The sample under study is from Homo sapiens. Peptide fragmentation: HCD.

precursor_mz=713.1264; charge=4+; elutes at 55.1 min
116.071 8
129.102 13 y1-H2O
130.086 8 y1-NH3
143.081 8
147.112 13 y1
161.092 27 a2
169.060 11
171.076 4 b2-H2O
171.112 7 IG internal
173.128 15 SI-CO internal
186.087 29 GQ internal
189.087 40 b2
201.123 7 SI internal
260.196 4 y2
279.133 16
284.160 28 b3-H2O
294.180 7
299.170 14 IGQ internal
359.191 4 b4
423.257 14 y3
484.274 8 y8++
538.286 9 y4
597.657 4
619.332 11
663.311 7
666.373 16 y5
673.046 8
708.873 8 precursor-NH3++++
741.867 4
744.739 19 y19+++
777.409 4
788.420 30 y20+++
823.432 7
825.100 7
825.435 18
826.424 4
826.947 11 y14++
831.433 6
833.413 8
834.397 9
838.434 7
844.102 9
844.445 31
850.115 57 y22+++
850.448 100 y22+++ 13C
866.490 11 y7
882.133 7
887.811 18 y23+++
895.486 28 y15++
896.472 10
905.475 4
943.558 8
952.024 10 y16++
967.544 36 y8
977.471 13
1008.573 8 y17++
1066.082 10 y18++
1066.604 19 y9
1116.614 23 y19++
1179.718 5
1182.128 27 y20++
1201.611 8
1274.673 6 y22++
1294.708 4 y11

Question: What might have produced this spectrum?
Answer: TSIGQMTDLIHTEKDLVTSLKDYIK
Confidence in the match: 99%

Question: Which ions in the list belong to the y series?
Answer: y1, y2, y3, y4, y5, y7, y8, y9, y11, y14, y15, y16, y17, y18, y19, y20, y22 and y23.

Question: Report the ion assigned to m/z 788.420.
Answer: Ion y20+++ is the peak at m/z 788.420: the last 20 residues (MTDLIHTEKDLVTSLKDYIK), charge 3+.

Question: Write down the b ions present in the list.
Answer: b2 and b4.